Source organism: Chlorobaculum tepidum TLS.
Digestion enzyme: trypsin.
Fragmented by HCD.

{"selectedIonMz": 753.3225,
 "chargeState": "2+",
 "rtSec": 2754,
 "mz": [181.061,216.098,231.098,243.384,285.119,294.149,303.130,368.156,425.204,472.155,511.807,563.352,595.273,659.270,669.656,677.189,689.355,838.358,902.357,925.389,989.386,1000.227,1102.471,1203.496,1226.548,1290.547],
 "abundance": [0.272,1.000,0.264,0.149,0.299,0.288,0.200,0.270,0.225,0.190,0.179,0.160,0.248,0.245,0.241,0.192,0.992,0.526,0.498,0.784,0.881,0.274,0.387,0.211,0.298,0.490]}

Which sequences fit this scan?
SQSTLSGGESM[+15.9949]YDK
Estimated confidence: confident, 99%
Not ruled out: nothing close

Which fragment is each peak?
| m/z | ion |
|---|---|
| 216.098 | b2 |
| 989.386 | y9 |
| 925.389 | y9-64 |
| 838.358 | y8-64 |
| 902.357 | y8 |
| 1290.547 | y12 |
| 1102.471 | y10 |
| 285.119 | b3-18 |
| 1226.548 | y12-64 |
| 595.273 | y5-64 |
| 659.270 | y5 |
| 425.204 | y3 |
| 303.130 | b3 |

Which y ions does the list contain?
y3, y5, y8, y9, y10 and y12.

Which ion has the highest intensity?
The signal at m/z 216.098 corresponds to b2, namely the first 2 residues (SQ), charge 1+.